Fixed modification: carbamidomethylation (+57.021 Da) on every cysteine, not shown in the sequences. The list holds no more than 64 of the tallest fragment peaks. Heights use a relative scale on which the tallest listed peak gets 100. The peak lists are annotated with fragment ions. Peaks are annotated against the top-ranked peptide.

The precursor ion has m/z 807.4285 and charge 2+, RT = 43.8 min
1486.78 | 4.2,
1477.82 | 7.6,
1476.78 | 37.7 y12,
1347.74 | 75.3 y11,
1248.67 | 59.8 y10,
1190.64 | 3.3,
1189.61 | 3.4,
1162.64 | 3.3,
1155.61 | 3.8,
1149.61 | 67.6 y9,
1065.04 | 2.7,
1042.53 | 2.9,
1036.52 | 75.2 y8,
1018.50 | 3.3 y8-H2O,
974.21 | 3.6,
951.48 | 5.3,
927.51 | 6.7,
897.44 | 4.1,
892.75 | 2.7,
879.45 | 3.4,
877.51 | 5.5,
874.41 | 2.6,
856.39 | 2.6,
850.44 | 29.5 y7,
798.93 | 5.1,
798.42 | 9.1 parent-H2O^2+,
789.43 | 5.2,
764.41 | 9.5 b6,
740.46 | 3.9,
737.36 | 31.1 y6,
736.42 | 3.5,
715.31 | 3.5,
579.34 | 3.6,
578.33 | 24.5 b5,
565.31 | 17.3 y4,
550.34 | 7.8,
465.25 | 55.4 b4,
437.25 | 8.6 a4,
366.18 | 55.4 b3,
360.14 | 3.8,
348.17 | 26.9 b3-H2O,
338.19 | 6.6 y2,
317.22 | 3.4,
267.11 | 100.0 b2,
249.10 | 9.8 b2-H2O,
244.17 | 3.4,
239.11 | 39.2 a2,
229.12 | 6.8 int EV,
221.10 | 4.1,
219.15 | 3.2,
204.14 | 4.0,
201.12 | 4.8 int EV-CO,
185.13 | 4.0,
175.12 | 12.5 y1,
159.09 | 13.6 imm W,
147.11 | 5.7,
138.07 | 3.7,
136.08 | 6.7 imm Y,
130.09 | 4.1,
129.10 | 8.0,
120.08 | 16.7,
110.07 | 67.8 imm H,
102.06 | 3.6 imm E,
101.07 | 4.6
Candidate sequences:
#1 HEVVIWLGDLNYR	99%
Modifications: none
Calculated monoisotopic mass: 1612.8362 Da
Explained intensity: 84%
Cleavages seen: 10 of 12
Protein: Inositol polyphosphate 5-phosphatase OCRL (OCRL, Q01968)
Protein positions: 414-426
Organism: Homo sapiens
Order not fixed by the main ion series: G8-D9, L10-N11

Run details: Sample from Homo sapiens. Protease for the digest: trypsin. Fragmentation used: HCD.